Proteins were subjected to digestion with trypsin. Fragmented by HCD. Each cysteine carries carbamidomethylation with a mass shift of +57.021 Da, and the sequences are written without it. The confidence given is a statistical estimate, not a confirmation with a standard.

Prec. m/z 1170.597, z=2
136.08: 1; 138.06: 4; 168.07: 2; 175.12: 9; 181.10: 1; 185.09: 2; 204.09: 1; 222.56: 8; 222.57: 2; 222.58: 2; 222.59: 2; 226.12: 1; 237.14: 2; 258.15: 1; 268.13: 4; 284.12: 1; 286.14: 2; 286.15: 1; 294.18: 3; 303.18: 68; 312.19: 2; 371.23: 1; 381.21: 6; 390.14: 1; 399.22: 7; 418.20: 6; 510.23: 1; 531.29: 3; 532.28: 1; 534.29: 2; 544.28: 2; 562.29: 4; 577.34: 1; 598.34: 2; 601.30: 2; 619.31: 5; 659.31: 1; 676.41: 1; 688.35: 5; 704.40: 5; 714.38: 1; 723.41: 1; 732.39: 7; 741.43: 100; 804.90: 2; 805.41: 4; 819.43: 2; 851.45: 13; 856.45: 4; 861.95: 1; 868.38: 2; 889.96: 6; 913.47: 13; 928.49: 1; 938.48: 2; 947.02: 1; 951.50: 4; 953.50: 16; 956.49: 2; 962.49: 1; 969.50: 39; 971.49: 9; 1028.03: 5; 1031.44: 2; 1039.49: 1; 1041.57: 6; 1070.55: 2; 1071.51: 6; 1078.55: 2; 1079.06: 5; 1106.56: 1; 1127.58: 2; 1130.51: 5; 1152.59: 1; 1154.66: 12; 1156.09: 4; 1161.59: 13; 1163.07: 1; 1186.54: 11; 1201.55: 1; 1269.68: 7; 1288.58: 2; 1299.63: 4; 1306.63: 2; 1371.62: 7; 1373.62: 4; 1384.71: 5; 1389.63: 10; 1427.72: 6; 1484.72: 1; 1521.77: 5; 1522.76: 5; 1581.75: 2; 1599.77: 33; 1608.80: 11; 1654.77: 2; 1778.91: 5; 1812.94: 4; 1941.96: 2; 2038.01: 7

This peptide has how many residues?
Length: 21 residues.

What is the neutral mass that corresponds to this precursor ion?
Neutral mass: 2339.179 Da; formula: (m/z − 1.00728) × 2.

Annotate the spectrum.
immonium Y 136.08
y(1) 175.12
b(2) 185.09
a(3) 258.15
b(3)-H2O 268.13
b(3) 286.14
y(2)-NH3 286.15
internal-PTL-H2O 294.18
y(2) 303.18
internal-PTL 312.19
a(4) 371.23
b(4)-H2O 381.21
b(4) 399.22
y(3) 418.20
y(4) 531.29
internal-PTLYG 532.28
a(5) 534.29
b(5)-H2O 544.28
b(5) 562.29
b(6)-H2O 601.30
b(6) 619.31
a(7) 704.40
b(7)-H2O 714.38
y(6)-H2O 723.41
b(7) 732.39
y(6) 741.43
y(14)++ 804.90
y(14)++ M+1 805.41
b(8) 819.43
y(7) 856.45
y(16)++ 889.96
y(8) 913.47
a(9) 928.49
b(9)-H2O 938.48
b(9) 956.49
y(17)-H2O++ 962.49
y(17)++ 971.49
y(18)++ 1028.03
y(9) 1041.57
b(10) 1071.51
y(19)++ 1078.55
y(10) 1154.66
precursor-H2O++ 1161.59
b(11) 1186.54
y(11) 1269.68
b(12) 1299.63
y(12) 1384.71
b(13) 1427.72
b(14) 1484.72
y(13) 1521.77
y(13) M+1 1522.76
b(15)-H2O 1581.75
b(15) 1599.77
y(14) 1608.80
y(16) 1778.91
y(17) 1941.96
b(19) 2038.01

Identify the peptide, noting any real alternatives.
{"SPTLYGISHDDLKGDPLLDQR": "near certain, 99%"}